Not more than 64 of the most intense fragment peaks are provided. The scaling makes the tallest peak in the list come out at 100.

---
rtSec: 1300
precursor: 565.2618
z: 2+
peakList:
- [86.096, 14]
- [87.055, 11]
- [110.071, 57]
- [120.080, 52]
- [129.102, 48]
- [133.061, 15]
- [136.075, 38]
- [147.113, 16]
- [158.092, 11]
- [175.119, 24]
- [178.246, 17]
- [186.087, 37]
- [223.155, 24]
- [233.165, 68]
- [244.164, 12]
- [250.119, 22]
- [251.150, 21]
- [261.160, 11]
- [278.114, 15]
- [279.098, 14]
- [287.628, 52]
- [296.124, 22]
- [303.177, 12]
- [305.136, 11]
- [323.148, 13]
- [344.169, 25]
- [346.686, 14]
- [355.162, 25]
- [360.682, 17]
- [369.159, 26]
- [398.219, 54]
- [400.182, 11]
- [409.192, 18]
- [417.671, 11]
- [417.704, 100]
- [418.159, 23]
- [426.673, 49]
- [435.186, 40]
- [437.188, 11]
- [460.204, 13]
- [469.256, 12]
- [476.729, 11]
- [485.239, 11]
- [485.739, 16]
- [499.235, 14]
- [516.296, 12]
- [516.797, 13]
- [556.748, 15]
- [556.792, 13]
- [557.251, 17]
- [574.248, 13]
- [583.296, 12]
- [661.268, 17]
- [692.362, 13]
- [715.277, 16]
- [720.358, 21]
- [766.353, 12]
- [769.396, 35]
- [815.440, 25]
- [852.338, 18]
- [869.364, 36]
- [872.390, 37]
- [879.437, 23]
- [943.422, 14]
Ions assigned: 133.061: y_1+ | 296.124: y_2+ | 661.268: y_5+ | 869.364: y_7+ | 435.186: y_7++ | 261.160: b_2+ | 398.219: b_3+ | 469.256: b_4+ | 583.296: b_5+ | 720.358: b_6+ | 360.682: b_6++ | 417.704: b_7++ | 499.235: b_8++ | 278.114: y_2-H2O+ | 279.098: y_2-NH3+ | 715.277: y_6-NH3+ | 852.338: y_7-NH3+ | 426.673: y_7-NH3++ | 409.192: b_7-NH3++ | 233.165: a_2+ | 692.362: a_6+ | 556.748: p-NH3++ | 158.092: internal AN-CO | 186.087: internal AN | 223.155: internal LH-CO | 251.150: internal LH | 323.148: internal HAN | 437.188: internal ANHN | 460.204: internal HANH | 86.096: Imm-L/I | 87.055: Imm-N | 110.071: Imm-H | 120.080: Imm-F | 136.075: Imm-Y | 557.251: p-NH3++ isotope
Matches: {"FLHANHNYN": 0.99}
Calculated monoisotopic mass: 1128.5101 Da; Measured neutral mass: 1128.509 Da; Order taken from the database: F1-L2

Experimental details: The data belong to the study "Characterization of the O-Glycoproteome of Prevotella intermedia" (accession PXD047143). The specimen is from Prevotella intermedia ATCC 25611 = DSM 20706. Conditions of this sample: strain: ATCC 25611. enzyme=trypsin. The spectra were recorded on Orbitrap Fusion Lumos.